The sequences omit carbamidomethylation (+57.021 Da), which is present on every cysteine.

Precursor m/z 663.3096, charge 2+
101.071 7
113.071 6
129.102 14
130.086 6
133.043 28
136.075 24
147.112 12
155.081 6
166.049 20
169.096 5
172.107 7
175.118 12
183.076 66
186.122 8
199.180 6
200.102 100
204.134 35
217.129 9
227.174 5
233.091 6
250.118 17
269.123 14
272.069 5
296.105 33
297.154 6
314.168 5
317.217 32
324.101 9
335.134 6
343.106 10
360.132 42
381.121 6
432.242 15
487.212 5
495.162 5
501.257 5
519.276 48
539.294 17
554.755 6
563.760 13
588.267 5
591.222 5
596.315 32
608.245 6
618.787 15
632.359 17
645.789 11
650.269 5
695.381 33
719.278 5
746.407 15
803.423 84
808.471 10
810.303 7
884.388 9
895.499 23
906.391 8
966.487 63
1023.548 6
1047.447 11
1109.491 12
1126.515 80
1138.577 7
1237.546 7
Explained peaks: 200.10 is b(2); 803.42 is y(8); 1126.52 is y(10); 183.08 is b(2)-NH3; 966.49 is y(9); 519.28 is y(5); 360.13 is b(3); 204.13 is y(2); 296.11 is internal-CY-CO; 317.22 is y(3); 133.04 is imm. C(cam); 136.08 is imm. Y; 632.36 is y(6); 746.41 is y(7); 432.24 is y(4); 618.79 is y(11)-H2O++; 129.10 is y(1)-H2O; 563.76 is y(10)++; 147.11 is y(1); 1109.49 is y(10)-NH3; 343.11 is b(3)-NH3; 324.10 is internal-CY; 186.12 is y(2)-H2O; 101.07 is imm. Q; 1237.55 is y(11)-NH3; 172.11 is a(2); 381.12 is internal-CYG; 554.76 is y(10)-H2O++; 335.13 is internal-YGN; 130.09 is y(1)-NH3; 495.16 is internal-CYGN
Peptide: AQCYGNISDLGK (0.99)
Mods: only the fixed ones
Calculated monoisotopic mass: 1324.6082 Da
Backbone bonds with an ion: 10 of 11
From protein: 2-oxoisovalerate dehydrogenase subunit alpha, mitochondrial (BCKDHA, P12694)
Residues the ladder does not order: A1-Q2

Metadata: The sample under study is from Homo sapiens. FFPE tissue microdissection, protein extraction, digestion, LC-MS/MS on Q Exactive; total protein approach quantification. The sample: material: colorectal tissue, microdissected cells (FFPE); clinical group: cancer. Frag. method: HCD.